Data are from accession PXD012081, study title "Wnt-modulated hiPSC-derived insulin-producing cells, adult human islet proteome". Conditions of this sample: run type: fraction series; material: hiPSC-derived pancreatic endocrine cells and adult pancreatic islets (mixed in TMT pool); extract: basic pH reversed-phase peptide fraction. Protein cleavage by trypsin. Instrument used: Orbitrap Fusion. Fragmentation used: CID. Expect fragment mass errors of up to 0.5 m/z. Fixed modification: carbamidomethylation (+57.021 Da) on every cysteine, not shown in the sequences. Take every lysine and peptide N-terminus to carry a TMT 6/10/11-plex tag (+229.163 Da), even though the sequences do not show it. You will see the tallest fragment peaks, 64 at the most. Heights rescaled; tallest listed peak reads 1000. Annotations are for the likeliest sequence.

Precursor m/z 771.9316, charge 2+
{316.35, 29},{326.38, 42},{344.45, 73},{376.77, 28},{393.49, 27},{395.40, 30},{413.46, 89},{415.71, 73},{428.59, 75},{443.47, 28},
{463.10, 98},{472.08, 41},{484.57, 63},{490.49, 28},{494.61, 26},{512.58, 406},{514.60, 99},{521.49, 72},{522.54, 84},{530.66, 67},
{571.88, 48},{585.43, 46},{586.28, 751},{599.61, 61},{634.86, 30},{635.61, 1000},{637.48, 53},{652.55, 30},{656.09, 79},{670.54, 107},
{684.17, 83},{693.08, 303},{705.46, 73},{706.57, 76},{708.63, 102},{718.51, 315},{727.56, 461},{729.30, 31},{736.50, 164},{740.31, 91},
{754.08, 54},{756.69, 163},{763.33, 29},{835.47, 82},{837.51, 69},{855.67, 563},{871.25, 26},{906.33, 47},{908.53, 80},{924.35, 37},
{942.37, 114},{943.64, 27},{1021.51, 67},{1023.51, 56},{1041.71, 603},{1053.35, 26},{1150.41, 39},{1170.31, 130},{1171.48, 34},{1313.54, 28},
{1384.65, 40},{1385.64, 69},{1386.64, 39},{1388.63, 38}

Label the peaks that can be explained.
490.49 (y2+); 637.48 (y3+); 708.63 (y4+); 837.51 (y5+); 908.53 (y6+); 393.49 (b1+); 522.54 (b2+); 635.61 (b3+); 706.57 (b4+); 835.47 (b5+); 494.61 (a2+)

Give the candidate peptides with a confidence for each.
YELAEAFNK [99%]

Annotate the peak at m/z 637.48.
Identity of m/z 637.48: y3+ - the last 3 residues (FNK), charge 1+.

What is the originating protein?
E3 ubiquitin-protein ligase UBR1 (UBR1, Q8IWV7), residues 715 to 723.

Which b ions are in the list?
b1, b2, b3, b4 and b5.